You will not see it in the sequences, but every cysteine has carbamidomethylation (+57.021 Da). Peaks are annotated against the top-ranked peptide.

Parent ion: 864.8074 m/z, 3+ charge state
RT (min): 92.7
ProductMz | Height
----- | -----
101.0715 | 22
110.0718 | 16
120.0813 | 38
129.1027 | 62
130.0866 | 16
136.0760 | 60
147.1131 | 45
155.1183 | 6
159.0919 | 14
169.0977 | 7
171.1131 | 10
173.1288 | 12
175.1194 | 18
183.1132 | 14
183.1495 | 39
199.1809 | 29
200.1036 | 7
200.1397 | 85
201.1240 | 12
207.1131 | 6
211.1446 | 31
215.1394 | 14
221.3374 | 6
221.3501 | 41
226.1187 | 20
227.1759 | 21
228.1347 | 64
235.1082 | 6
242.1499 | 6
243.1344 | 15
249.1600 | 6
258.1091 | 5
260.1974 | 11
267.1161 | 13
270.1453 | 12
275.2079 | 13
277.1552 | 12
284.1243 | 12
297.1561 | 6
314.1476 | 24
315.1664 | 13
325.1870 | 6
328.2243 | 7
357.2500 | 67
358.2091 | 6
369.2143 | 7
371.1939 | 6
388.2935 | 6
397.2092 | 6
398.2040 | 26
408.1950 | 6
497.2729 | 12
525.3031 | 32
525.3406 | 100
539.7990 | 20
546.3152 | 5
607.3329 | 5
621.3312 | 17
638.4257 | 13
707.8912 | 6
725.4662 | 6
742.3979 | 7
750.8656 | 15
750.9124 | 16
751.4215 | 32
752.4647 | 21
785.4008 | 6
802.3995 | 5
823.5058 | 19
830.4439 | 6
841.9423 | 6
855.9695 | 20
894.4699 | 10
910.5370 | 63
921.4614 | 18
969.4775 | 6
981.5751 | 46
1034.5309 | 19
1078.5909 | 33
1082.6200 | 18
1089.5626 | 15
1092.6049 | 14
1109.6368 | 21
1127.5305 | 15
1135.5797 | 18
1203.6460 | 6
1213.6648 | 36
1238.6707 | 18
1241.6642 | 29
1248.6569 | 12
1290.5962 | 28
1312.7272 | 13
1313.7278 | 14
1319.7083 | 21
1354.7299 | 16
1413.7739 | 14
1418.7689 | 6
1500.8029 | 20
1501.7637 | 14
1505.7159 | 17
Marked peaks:
101.07,imm. Q
129.10,y(1)-H2O+
130.09,y(1)-NH3+
136.08,imm. Y
147.11,y(1)+
260.20,y(2)+
284.12,PAD internal
325.19,NIP internal
357.25,y(3)+
371.19,LEQ internal
397.21,PADI internal
525.30,b(5)+
525.34,y(5)+
539.80,b(11)++
546.32,y(11)-H2O++
621.33,b(12)++
638.43,y(6)+
742.40,b(14)++
752.46,y(7)+
823.51,y(8)+
841.94,b(16)++
894.47,b(9)+
910.54,y(9)+
969.48,b(19)-NH3++
981.58,y(10)+
1078.59,b(11)+
1092.60,y(11)-NH3+
1109.64,y(11)+
1213.66,a(12)+
1238.67,y(12)+
1241.66,b(12)+
1354.73,b(13)+
Proposed sequence: KPADIPQGSLAYLEQASANIPAPLK
Assignment confidence: 99%
Chemical formula: C117H190N30O36; Calculated monoisotopic mass: 2591.3959 Da; Precursor mass error: +1.7 ppm; Intensity explained: 43%; Bond coverage: 15 of 24; Protein match: Mediator of RNA polymerase II transcription subunit 28 (MED28, Q9H204); Taxon: Homo sapiens; Observed mass: 2591.400 Da; Order not fixed by the main ion series: K1-I5, P6-S9, L10-A11, P21-A22

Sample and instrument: The sample was prepared from Homo sapiens. Recorded for this sample: material: bladder tissue; method: LC-MS/MS, Q Exactive HF. Enzyme: trypsin. Method used for fragmentation: HCD.